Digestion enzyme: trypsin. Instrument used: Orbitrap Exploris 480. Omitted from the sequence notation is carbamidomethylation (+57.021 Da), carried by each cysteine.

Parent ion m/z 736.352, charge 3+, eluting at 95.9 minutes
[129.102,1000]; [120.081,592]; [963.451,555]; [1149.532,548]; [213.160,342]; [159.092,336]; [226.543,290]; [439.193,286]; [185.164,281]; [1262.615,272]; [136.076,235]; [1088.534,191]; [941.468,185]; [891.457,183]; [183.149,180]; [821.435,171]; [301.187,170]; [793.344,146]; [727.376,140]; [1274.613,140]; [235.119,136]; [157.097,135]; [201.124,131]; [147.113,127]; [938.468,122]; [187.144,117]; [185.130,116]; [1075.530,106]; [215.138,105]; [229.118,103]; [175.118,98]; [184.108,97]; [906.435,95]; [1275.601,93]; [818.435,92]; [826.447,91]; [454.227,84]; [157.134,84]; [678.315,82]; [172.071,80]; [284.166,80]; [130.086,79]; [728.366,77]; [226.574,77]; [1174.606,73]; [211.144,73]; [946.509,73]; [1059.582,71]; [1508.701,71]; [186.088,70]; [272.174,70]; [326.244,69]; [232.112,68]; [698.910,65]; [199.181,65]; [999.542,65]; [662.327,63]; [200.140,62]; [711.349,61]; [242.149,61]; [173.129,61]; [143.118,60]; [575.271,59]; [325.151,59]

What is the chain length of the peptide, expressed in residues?
Length: 19 residues.

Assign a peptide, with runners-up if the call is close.
GVNGEELSFWFDVSNLEHK
Certainty: near certain

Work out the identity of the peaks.
y1 +K = 147.113, y2 +H = 284.166, y6 = 727.376, y7 +V = 826.447, y8 +D = 941.468, y9 +F = 1088.534, y10 +W = 1274.613, y11++ +F = 711.349, y12 +S = 1508.701, y18++ = 1075.530, b2 +GV = 157.097, y1-NH3 = 130.086, b5-H2O = 439.193, a2 = 129.102, immonium F = 120.081, immonium W = 159.092

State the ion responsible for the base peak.
The ion a2 accounts for m/z 129.102: the first 2 residues (GV), charge 1+, minus CO.

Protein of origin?
Adenine specific DNA methylase Mod (Ferpe_0568, H9UB09), residues 135 to 153.